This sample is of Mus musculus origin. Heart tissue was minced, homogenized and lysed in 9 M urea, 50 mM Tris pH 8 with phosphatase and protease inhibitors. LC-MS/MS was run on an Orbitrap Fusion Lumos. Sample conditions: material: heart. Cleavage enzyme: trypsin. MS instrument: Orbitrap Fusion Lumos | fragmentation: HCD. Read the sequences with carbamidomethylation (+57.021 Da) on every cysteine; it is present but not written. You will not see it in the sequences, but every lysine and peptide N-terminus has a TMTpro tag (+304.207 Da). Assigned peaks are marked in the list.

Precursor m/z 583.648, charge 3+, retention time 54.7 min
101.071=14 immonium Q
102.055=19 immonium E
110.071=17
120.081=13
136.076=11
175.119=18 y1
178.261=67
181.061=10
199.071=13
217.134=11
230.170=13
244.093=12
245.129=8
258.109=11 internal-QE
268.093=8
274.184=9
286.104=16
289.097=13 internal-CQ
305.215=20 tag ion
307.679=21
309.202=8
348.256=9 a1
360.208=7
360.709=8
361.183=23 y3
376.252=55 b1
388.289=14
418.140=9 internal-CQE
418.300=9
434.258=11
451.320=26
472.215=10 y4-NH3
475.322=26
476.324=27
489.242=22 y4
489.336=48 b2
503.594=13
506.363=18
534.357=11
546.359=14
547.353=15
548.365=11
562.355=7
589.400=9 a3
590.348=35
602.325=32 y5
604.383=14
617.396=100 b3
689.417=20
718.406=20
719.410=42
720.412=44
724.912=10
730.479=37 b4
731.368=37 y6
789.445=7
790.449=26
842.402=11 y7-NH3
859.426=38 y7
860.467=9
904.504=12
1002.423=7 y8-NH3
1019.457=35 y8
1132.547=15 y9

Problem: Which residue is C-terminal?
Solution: R = arginine.

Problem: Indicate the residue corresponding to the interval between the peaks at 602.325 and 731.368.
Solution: The gap comes to 129.043. The residue that fits is glutamate (E), residue mass 129.043.

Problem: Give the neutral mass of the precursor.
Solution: 1747.922 Da, from (m/z − 1.00728) × 3.

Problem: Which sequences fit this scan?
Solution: ALQICQEIQGER
Certainty: 0.99

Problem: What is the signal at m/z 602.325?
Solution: mz=602.325; ion=y5; description=the last 5 residues (IQGER), charge 1+

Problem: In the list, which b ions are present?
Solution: b1, b2, b3 and b4.

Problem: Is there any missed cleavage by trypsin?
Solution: No, none.

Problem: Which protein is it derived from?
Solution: Tetratricopeptide repeat protein 19, mitochondrial (Ttc19, Q8CC21), residues 253 to 264.